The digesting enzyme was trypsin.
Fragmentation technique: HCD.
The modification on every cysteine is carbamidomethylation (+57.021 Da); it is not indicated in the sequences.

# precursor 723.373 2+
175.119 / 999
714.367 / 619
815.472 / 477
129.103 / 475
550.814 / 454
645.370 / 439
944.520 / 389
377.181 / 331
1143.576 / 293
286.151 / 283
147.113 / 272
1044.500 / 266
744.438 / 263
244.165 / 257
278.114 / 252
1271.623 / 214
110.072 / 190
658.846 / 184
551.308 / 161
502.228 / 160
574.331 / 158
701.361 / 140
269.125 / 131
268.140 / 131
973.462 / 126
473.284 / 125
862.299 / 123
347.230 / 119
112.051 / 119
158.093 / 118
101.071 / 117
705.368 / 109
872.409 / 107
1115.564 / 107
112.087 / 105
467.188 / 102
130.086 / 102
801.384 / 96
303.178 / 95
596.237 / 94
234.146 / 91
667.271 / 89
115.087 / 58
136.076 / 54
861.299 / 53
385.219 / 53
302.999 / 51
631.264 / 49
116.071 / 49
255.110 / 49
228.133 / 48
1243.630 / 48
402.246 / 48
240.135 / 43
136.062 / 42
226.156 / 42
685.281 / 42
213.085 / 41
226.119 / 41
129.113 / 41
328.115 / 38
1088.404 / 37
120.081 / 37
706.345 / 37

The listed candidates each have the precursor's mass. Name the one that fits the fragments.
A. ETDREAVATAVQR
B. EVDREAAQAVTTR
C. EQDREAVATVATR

Candidate A.

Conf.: very strong
Interpreted peaks:
175.119 → y1+
714.367 → precursor-H2O++
815.472 → y8+
550.814 → y10++
645.370 → y6+
944.520 → y9+
1143.576 → b11+
286.151 → y2-NH3+
1044.500 → b10+
744.438 → y7+
1271.623 → b12+
658.846 → y12++
502.228 → b4+
574.331 → y5+
973.462 → b9+
473.284 → y4+
158.093 → y1-NH3+
101.071 → imm(Q)
872.409 → b8+
112.087 → imm(R-NH3)
801.384 → b7+
303.178 → y2+
385.219 → y3-NH3+
631.264 → b5+
228.133 → int. VQ
1243.630 → a12+
402.246 → y3+
685.281 → b6-NH3+
213.085 → b2-H2O+
129.113 → imm(R)
328.115 → b3-H2O+